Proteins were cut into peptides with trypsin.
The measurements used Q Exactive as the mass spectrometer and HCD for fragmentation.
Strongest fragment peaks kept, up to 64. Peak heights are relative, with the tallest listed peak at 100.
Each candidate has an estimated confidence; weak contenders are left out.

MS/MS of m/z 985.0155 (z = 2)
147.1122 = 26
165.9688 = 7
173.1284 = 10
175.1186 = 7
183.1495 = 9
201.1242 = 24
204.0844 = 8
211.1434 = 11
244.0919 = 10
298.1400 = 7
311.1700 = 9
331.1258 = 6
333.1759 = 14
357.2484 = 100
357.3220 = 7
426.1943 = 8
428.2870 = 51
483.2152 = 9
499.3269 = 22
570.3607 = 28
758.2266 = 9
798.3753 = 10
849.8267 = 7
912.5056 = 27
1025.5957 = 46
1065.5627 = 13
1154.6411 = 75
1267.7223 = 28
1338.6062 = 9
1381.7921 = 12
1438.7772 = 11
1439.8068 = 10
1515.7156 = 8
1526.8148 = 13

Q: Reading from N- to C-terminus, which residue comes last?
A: Lysine, i.e. K.

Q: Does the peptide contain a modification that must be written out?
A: None.

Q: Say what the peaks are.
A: 147.11 is y1 +K | 357.25 is y3 +PL | 428.29 is y4 +A | 499.33 is y5 +A | 570.36 is y6 +A | 912.51 is y9 +NDI | 1025.60 is y10 +I | 1154.64 is y11 +E | 1267.72 is y12 +I | 1438.78 is y14 +GN | 201.12 is b2 +LS | 298.14 is b3-H2O | 426.19 is b4-H2O | 173.13 is a2 | 183.15 is internal PL-CO | 211.14 is internal PL | 244.09 is internal DQ | 311.17 is internal AAAP | 331.13 is internal SDQ

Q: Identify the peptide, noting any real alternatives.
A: {"LSDQSGNIEINDIAAAPLK": "99%"}

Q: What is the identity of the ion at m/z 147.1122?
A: The m/z 147.1122 peak is y1, meaning the last residue (K), charge 1+.